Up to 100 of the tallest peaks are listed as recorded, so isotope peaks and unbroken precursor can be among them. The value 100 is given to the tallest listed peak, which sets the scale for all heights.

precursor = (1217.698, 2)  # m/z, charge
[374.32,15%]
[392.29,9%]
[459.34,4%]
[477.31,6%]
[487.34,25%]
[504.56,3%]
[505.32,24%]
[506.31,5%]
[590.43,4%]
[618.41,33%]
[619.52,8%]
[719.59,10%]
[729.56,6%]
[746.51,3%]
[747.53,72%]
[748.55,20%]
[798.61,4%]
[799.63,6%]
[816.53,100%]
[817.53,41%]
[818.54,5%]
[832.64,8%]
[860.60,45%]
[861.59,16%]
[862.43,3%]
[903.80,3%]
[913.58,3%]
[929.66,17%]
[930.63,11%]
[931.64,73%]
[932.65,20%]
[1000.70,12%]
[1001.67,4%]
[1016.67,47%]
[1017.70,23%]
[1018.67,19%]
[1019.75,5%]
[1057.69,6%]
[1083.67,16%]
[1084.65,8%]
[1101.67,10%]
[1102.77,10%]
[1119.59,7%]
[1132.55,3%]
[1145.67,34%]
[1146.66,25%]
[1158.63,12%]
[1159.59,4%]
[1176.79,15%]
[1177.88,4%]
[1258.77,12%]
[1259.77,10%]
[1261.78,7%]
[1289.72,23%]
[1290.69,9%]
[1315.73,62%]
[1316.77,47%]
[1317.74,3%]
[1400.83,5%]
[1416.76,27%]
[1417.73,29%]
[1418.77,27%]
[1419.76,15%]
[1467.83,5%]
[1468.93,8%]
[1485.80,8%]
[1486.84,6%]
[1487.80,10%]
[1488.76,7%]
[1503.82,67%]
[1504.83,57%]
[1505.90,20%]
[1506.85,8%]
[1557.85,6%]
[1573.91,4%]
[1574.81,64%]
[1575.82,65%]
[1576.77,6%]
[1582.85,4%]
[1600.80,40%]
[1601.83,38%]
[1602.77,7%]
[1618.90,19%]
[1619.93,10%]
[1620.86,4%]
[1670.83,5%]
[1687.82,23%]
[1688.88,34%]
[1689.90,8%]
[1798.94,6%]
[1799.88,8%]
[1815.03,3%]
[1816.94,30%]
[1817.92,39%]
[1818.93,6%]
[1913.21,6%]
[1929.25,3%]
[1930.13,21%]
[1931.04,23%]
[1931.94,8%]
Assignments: 392.29 b(1); 477.31 a(2); 487.34 b(2)-H2O; 505.32 b(2); 506.31 y(4); 590.43 a(3); 618.41 b(3); 619.52 b(3) 13C; 719.59 y(6) or a(4); 729.56 b(4)-H2O; 747.53 b(4); 748.55 b(4) 13C; 798.61 y(7)-H2O; 816.53 y(7); 817.53 y(7) 13C; 832.64 a(5); 860.60 b(5); 861.59 b(5) 13C; 913.58 b(6)-H2O; 929.66 y(8); 930.63 y(8) 13C; 931.64 b(6); 932.65 b(6) 13C; 1000.70 b(7)-H2O; 1001.67 b(7)-H2O 13C; 1016.67 y(9); 1017.70 y(9) 13C; 1101.67 b(8)-H2O; 1119.59 b(8); 1145.67 y(10); 1146.66 y(10) 13C; 1158.63 b(9)-H2O; 1159.59 b(9)-H2O 13C; 1176.79 b(9); 1177.88 b(9) 13C; 1258.77 y(11); 1259.77 y(11) 13C; 1261.78 a(10); 1289.72 b(10); 1290.69 b(10) 13C; 1315.73 y(12); 1316.77 y(12) 13C; 1400.83 b(11)-H2O; 1416.76 y(13); 1417.73 y(13) 13C; 1485.80 y(14)-H2O; 1487.80 b(12)-H2O; 1488.76 b(12)-H2O 13C; 1503.82 y(14); 1504.83 y(14) 13C; 1557.85 y(15)-NH3; 1574.81 y(15); 1575.82 y(15) 13C; 1618.90 b(13); 1619.93 b(13) 13C; 1670.83 y(16)-NH3; 1687.82 y(16); 1798.94 y(17)-H2O; 1799.88 y(17)-NH3; 1815.03 b(15); 1816.94 y(17); 1817.92 y(17) 13C; 1930.13 y(18); 1931.04 y(18) 13C
Candidates, best first:
1. [iTRAQ8plex]-SIIEIASTGIESLPVNFALR, almost certain
Modified residues: an iTRAQ 8-plex tag on the N-terminus
Elemental formula: C103[13C]7H184N27[15N]O33
From protein: Tripartite motif-containing protein 59 (Trim59, B5DF13)
Protein positions: 61-80

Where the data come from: Source organism: Rattus rattus. Sample details: material: INS-1E insulinoma cells; strain: INS-1E. The digesting enzyme was trypsin. Instrument: LTQ Orbitrap Velos (fragmentation by CID). Fragment masses are of low resolution, good to about 0.5 m/z.